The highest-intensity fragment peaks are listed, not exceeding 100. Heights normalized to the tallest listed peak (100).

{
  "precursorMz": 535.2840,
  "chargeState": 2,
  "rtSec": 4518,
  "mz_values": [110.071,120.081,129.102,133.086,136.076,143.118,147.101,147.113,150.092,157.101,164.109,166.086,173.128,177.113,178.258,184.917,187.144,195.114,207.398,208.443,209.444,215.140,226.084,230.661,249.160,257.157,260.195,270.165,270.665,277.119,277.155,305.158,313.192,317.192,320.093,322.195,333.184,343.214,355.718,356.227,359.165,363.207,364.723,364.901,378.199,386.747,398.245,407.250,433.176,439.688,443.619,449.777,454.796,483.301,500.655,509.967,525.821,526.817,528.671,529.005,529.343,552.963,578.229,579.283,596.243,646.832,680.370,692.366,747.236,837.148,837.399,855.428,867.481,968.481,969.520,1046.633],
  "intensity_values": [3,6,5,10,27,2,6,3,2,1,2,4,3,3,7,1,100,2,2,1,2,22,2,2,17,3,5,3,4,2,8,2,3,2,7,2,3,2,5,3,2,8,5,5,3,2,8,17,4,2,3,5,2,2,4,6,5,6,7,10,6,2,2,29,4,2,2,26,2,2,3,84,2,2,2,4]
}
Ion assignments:
147.11 → y_1
260.20 → y_2
363.21 → y_3
579.28 → y_5
692.37 → y_6
855.43 → y_7
215.14 → b_2
378.20 → b_3
129.10 → y_1-H2O
187.14 → a_2
249.16 → internal-LY-CO
277.16 → internal-LY
320.09 → internal-SEC
433.18 → internal-ISEC
136.08 → immonium Y
Likeliest peptide: TLYISECLK - 0.99
Modified residues: none; Elemental formula: C48H80N10O15S; Theoretical neutral mass: 1068.5525 Da; Error: +0.9 ppm; Explained intensity: 61%; Backbone bonds with an ion: 6 of 8; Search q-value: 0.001; Protein's organism: Homo sapiens

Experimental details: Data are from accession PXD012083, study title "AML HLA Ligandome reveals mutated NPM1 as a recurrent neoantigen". The sample is from Homo sapiens. Experimental condition: clinical group: acute myeloid leukemia; extract: HLA-bound peptides (immunoprecipitation). Sample preparation did not include digestion with a protease. The peptide ions were fragmented by HCD.